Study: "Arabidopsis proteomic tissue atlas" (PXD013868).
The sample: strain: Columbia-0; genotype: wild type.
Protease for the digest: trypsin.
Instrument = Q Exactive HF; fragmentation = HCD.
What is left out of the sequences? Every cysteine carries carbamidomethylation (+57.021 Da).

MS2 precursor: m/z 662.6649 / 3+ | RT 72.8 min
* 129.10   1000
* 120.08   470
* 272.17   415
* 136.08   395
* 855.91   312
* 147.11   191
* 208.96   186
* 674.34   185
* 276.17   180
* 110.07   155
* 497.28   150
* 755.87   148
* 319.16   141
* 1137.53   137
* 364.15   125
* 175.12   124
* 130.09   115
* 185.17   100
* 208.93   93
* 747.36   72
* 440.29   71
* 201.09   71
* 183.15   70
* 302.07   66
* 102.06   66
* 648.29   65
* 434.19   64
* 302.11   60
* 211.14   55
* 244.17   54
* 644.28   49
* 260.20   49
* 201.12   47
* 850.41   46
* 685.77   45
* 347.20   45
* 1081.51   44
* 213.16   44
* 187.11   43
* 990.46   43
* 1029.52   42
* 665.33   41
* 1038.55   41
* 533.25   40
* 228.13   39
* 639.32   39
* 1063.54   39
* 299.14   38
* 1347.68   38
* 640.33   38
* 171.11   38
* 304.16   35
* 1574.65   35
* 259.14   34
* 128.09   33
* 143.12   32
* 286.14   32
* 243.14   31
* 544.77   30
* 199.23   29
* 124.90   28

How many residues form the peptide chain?
Length: 17 residues.

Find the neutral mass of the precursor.
M = (m/z − 1.00728) × 3 = 1984.973 Da.

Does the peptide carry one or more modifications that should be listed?
Yes, the peptide bears deamidation on N14.

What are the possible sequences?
{"FKAEYPIFDKVDVN[+0.9840]GDK": 0.99}

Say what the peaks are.
129.10,y1-H2O
120.08,imm(F)
136.08,imm(Y)
855.91,y15++
147.11,y1
674.34,y12++
276.17,b2
755.87,y13++
319.16,y3
1137.53,y10
364.15,int. AEY
130.09,y1-NH3
747.36,y7
201.09,int. AE
183.15,int. PI-CO
102.06,imm(E)
648.29,y6
434.19,y4
211.14,int. PI
347.20,b3
990.46,y9
665.33,y12-H2O++
533.25,y5
639.32,b5
1347.68,y12
259.14,b2-NH3

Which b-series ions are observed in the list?
b2, b3 and b5.

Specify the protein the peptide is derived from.
Probable phospholipid hydroperoxide glutathione peroxidase 6, mitochondrial (GPX6, O48646), residues 156 to 172; the same sequence is also encoded elsewhere (other genes: 3).

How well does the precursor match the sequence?
Taking 662.6667 as the calculated m/z, the error equals -2.7 ppm.

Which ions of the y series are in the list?
y1, y3, y4, y5, y6, y7, y9, y10, y12, y13 and y15.